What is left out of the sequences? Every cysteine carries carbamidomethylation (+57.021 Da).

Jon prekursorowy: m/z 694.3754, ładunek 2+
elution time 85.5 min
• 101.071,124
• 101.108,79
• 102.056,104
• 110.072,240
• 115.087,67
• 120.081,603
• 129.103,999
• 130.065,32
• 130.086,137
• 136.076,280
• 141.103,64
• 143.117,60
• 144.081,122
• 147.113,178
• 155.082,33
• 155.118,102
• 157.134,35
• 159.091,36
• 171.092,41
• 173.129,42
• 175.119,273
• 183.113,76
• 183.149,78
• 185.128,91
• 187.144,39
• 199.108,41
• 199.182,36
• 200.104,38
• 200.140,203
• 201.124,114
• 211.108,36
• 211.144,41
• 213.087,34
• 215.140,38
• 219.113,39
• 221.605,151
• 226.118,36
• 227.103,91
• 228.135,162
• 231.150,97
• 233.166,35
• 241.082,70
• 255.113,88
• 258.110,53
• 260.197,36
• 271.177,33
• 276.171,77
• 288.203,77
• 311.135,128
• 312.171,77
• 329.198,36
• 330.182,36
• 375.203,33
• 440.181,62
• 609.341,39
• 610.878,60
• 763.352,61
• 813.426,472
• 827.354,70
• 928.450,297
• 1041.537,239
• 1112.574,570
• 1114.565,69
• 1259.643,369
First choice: KFALDGFFSSIR, near certain, 99%
Precursor mass error: +4.8 ppm | Bonds covered: 8 of 11 | Protein: 11-beta-hydroxysteroid dehydrogenase 1 (HSD11B1, P28845) | Position in protein: 187-198 | Organism: Homo sapiens | Measured neutral mass: 1386.736 Da | Order not fixed by the main ion series: G6-F7, F8-S10
Assigned peaks: a1 (101.11); imm F (120.08); y1 (175.12); y2-NH3 (271.18); b2 (276.17); y2 (288.20); b3-H2O (329.20); b3-NH3 (330.18); y5 (609.34); y7 (813.43); y8 (928.45); y9 (1041.54); y10 (1112.57); y11 (1259.64)

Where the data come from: Organism of origin: Homo sapiens. The sample: material: liver tissue; method: LC-MS/MS, Q Exactive HF. Spectra were acquired by HCD fragmentation.